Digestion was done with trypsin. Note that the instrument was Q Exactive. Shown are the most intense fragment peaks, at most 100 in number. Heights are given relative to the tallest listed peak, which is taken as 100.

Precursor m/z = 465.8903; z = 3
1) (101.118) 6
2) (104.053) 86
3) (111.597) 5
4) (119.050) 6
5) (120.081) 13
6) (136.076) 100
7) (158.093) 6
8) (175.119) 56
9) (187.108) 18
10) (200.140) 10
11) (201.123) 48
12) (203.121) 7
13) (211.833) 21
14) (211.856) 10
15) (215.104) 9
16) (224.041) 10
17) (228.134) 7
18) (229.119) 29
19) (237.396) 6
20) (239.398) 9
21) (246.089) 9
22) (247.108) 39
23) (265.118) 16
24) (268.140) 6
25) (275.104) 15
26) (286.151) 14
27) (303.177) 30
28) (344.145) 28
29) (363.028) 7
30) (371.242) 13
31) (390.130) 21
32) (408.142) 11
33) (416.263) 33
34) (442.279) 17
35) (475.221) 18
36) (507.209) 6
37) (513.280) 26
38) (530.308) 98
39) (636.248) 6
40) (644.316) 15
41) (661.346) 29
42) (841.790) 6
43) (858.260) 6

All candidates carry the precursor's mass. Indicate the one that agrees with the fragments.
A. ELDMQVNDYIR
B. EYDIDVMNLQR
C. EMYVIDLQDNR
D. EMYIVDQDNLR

The answer is B. b and y ions matched in the spectrum: 1 for A, 7 for B, 1 for C and 1 for D.

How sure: 0.99
Peaks accounted for: [(175.119, "y1+"), (303.177, "y2+"), (416.263, "y3+"), (530.308, "y4+"), (661.346, "y5+"), (408.142, "b3+"), (636.248, "b5+"), (158.093, "y1-NH3+"), (286.151, "y2-NH3+"), (513.280, "y4-NH3+"), (644.316, "y5-NH3+"), (275.104, "b2-H2O+"), (390.130, "b3-H2O+"), (265.118, "a2+"), (187.108, "internal DV-CO"), (200.140, "internal NL-CO"), (201.123, "internal DI-CO"), (215.104, "internal DV"), (228.134, "internal NL"), (229.119, "internal DI"), (246.089, "internal MN"), (344.145, "internal DID"), (507.209, "internal YDID"), (104.053, "imm(M)"), (136.076, "imm(Y)")]